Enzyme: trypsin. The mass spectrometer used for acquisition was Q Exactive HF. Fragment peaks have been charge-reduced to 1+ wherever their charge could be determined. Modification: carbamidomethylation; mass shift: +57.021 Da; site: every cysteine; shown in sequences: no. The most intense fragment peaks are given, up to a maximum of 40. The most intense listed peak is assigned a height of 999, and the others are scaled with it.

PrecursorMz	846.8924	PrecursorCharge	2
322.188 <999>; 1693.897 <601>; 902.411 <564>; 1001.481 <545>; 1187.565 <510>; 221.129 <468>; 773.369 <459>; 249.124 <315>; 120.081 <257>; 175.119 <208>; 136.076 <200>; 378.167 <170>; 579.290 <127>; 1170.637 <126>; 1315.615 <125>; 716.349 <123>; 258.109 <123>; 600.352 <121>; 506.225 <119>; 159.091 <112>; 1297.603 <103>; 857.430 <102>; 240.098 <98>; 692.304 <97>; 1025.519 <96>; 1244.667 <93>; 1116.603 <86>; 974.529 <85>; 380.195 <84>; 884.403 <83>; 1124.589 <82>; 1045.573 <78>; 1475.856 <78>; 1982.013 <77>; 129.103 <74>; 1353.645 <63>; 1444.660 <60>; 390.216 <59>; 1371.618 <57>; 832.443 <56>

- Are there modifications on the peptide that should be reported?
  None to report.

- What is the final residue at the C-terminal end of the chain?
  Arginine (R).

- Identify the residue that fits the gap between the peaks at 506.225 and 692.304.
  That is a gap of 186.079, so it matches tryptophan (W) (residue mass 186.079).

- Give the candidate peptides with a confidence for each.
  TFEQWVEGHAADFR
How sure: 0.99

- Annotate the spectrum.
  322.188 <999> y2; 1693.897 <601> ?; 902.411 <564> y8; 1001.481 <545> y9; 1187.565 <510> y10; 221.129 <468> a2; 773.369 <459> y7; 249.124 <315> b2; 120.081 <257> Imm-F; 175.119 <208> y1; 136.076 <200> ?; 378.167 <170> b3; 579.290 <127> y5; 1170.637 <126> ?; 1315.615 <125> y11; 716.349 <123> y6; 258.109 <123> EQ internal; 600.352 <121> ?; 506.225 <119> b4; 159.091 <112> Imm-W; 1297.603 <103> y11-H2O; 857.430 <102> ?; 240.098 <98> EQ-H2O internal; 692.304 <97> b5; 1025.519 <96> ?; 1244.667 <93> ?; 1116.603 <86> ?; 974.529 <85> ?; 380.195 <84> ?; 884.403 <83> y8-H2O; 1124.589 <82> ?; 1045.573 <78> ?; 1475.856 <78> ?; 1982.013 <77> ?; 129.103 <74> ?; 1353.645 <63> ?; 1444.660 <60> y12; 390.216 <59> ?; 1371.618 <57> ?; 832.443 <56> ?

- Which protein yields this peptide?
  NAD(P)H azoreductase (azoB3, A0ABY3Z1D2), residues 271 to 284.

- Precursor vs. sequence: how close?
  By calculation the m/z is 846.8919, which means an error of +0.6 ppm.

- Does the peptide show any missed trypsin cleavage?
  The peptide contains none.